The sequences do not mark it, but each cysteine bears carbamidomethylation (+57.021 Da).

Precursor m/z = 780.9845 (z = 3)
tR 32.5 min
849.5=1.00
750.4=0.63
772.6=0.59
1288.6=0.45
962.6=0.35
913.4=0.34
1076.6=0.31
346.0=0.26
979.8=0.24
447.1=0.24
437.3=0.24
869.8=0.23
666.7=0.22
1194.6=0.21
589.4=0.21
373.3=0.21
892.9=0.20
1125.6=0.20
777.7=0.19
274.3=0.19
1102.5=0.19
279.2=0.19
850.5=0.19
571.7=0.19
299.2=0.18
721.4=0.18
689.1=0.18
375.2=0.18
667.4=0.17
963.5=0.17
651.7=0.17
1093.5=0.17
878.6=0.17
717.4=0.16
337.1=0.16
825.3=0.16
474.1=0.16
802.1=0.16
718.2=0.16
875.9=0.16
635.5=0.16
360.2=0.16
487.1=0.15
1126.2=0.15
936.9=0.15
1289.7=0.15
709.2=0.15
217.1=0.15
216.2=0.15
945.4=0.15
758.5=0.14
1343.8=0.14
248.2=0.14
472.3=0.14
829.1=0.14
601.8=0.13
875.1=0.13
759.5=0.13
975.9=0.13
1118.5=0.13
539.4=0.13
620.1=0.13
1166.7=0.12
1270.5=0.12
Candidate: YDM(ox)LQMDYATNTQDEEETK
Posterior probability: 80%
Competing matches: YDMLQM(ox)DYATNTQDEEETK, probability 15%
These differ only in where the modification sits.
Taxon: Homo sapiens; Observed mass: 2339.932 Da
Peak identities, assuming the first:
m/z 248.2: y2
m/z 279.2: b2
m/z 360.2: y3-NH3
m/z 539.4: b4
m/z 635.5: y5
m/z 750.4: y6
m/z 772.6: y13^2
m/z 878.6: y7
m/z 913.4: b7
m/z 962.6: y8-NH3
m/z 963.5: y8-NH3+i
m/z 979.8: y8
m/z 1076.6: b8
m/z 1093.5: y9
m/z 1194.6: y10

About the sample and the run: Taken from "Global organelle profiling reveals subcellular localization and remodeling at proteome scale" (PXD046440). Organisms in this study: Homo sapiens and Human coronavirus OC43. The sample: strain: HEK293; material: cells. The proteins underwent trypsin digestion. Instrument used: Orbitrap Fusion Lumos. Fragmentation used: HCD. MS2 resolution: low (0.5 m/z tolerance).